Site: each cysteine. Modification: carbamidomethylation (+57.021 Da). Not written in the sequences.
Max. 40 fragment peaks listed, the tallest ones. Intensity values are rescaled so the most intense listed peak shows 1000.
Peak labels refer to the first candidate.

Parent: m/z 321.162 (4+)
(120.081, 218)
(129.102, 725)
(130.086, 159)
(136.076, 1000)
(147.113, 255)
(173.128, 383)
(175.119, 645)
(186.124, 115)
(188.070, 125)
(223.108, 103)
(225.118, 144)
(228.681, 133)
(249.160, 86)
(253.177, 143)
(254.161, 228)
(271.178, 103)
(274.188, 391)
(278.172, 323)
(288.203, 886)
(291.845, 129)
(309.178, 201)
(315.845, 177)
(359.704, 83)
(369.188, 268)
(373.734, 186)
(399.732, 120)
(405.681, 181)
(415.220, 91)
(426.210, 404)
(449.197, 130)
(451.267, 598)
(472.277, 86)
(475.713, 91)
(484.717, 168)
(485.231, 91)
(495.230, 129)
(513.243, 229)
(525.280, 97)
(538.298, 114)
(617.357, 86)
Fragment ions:
- 129.102: y1-H2O
- 130.086: y1-NH3
- 147.113: y1
- 405.681: y6++
- 449.197: y7++
- 472.277: b5
- 475.713: y8-H2O++
- 484.717: y8++
Top hit: LTVASHEEMHK
Confidence: 0.90
Modified residues: none
Bond coverage: 4 of 10
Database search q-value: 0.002
Precursor neutral mass: 1280.619 Da
Order taken from the database: L1-V3, H6-H10

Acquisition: The sample was digested using trypsin. Peptides were fragmented with HCD and the spectra were recorded on Q Exactive HF.